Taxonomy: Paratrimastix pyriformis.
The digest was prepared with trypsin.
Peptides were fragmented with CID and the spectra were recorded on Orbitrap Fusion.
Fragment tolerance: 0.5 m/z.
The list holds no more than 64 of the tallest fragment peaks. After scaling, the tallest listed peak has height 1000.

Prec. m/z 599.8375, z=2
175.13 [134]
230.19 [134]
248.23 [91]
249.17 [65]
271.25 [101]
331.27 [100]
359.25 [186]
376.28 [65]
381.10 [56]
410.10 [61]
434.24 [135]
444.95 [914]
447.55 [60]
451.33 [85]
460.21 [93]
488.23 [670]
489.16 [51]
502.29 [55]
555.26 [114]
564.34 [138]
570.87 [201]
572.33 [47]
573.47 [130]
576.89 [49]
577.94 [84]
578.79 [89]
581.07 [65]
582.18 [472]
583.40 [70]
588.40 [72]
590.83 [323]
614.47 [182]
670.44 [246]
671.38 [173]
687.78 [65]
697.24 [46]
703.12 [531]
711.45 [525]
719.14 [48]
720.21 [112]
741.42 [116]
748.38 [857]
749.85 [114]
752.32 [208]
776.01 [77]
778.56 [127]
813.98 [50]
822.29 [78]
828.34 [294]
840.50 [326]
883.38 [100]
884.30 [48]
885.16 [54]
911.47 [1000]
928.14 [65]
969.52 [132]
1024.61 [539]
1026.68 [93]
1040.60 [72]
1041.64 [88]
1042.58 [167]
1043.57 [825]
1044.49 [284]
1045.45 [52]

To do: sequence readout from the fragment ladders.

The precursor sits at m/z 599.8375 with charge 2+, so the neutral mass is 1197.660 Da.

We read the y series from the C-terminus, starting from water plus a proton (19.018):
y1 175.13: +156.11 = R
y3 451.33: +276.20 = a gap (could be E + F, or E + M(+15.99), or L/I + Y, in either order)
y5 711.45: +260.12 = a gap (could be E + M, or F + L/I, or L/I + M(+15.99), or P + Y, in either order)
y6 840.50: +129.05 = E
Mass difference, last y ion to MH+: 358.17 = E with the terminal +229.16

b ions in order from the N-terminus, measured from a proton (1.007):
b1 359.25: +358.24 = E with the terminal +229.16
b2 488.23: +128.98 = E
b4 748.38: +260.15 = a gap (could be E + M, or F + L/I, or L/I + M(+15.99), or P + Y, in either order)
b5 911.47: +163.09 = Y
b6 1024.61: +113.14 = L/I
How far from the last b ion to MH+ minus water? 156.05 = R

Result: (tmt)-EE[gap 260.15]YLR, incomplete where a mass is shown. L is written for L/I.

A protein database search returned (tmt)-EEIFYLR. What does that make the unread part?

The gap of 260.15 is IF, calculated 260.152.
Peptide mass: 1197.660 Da (calculated).

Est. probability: 0.95
What each peak is:
y1: 175.13
y2-NH3: 271.25
a1: 331.27
b1: 359.25
y3-NH3: 434.24
y3: 451.33
a2: 460.21
b2: 488.23
b2 13C: 489.16
a3: 573.47
precursor-H2O^2: 590.83
y5: 711.45
b4: 748.38
y6: 840.50
b5: 911.47
b6: 1024.61